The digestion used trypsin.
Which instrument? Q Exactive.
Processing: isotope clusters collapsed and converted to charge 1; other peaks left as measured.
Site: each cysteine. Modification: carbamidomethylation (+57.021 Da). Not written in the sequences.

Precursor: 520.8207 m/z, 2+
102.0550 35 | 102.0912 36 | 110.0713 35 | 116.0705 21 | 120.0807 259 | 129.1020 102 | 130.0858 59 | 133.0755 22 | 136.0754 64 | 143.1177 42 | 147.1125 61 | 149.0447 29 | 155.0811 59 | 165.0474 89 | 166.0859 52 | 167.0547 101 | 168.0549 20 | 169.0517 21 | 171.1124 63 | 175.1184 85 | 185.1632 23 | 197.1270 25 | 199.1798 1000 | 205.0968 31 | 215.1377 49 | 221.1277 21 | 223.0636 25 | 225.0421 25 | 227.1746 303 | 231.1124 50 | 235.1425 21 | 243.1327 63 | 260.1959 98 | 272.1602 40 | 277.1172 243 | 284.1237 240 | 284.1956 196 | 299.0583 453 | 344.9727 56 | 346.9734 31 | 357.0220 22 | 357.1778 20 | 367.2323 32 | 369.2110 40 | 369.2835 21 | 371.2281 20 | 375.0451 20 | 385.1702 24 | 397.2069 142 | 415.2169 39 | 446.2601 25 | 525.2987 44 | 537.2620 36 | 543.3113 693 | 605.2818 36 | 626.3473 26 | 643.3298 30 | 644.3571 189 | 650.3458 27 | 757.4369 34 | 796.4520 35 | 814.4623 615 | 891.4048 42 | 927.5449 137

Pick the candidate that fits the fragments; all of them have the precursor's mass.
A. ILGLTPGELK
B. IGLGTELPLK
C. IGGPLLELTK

A fits best. Matching the b and y ions to the spectrum gives 11 for A, 6 for B and 3 for C.

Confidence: 0.99
Peak identities:
immonium E: 102.0550
y1-H2O: 129.1020
y1-NH3: 130.0858
int. LG-CO: 143.1177
y1: 147.1125
int. PG: 155.0811
int. LG: 171.1124
int. LT-H2O: 197.1270
a2: 199.1798
int. LT: 215.1377
b2: 227.1746
int. EL: 243.1327
y2: 260.1959
y5++: 272.1602
int. PGE: 284.1237
b3: 284.1956
int. GLTP: 369.2110
y3-H2O: 371.2281
int. TPGE: 385.1702
int. PGEL: 397.2069
y4: 446.2601
y5-H2O: 525.2987
y5: 543.3113
y6-H2O: 626.3473
y6: 644.3571
y7: 757.4369
y8-H2O: 796.4520
y8: 814.4623
y9: 927.5449